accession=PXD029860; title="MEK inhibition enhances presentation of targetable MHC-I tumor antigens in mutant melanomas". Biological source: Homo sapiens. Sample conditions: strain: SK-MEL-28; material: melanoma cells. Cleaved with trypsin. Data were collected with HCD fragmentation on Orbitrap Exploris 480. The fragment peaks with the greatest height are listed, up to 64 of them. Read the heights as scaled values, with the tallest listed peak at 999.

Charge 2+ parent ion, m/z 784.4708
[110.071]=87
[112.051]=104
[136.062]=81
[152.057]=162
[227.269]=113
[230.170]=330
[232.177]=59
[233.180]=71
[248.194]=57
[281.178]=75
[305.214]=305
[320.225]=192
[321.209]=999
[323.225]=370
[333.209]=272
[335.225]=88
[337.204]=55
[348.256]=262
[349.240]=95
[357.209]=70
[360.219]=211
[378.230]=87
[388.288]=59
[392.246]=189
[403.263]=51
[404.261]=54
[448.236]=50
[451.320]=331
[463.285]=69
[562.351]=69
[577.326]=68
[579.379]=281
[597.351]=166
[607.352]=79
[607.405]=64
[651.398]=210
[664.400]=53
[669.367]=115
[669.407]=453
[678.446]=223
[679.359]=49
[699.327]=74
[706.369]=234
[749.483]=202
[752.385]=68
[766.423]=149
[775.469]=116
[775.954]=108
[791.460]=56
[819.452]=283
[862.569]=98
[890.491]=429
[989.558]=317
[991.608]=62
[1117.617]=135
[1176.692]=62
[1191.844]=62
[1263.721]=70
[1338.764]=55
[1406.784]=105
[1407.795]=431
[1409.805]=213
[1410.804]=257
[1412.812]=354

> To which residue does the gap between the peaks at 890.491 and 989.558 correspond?
Gap 99.067: valine (V), residue mass 99.068.

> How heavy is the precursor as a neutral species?
1566.927 Da, obtained as 2 × (m/z − 1.00728).

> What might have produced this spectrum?
[+304.2071]-SANELAVQK[+304.2071]
Confidence: 99%

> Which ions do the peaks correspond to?
451.320,y1
579.379,y2
678.446,y3
749.483,y4
862.569,y5
991.608,y6
1176.692,y8
392.246,b1
463.285,b2
577.326,b3
706.369,b4
819.452,b5
890.491,b6
989.558,b7
1117.617,b8
562.351,y2-NH3
791.460,a5
775.469,precursor-H2O²⁺
775.954,precursor-NH3²⁺
305.214,whole tag

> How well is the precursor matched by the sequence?
The deviation from the calculated m/z of 784.4686 is +2.8 ppm.

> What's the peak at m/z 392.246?
m/z 392.246 is b1: the first residue (S), charge 1+.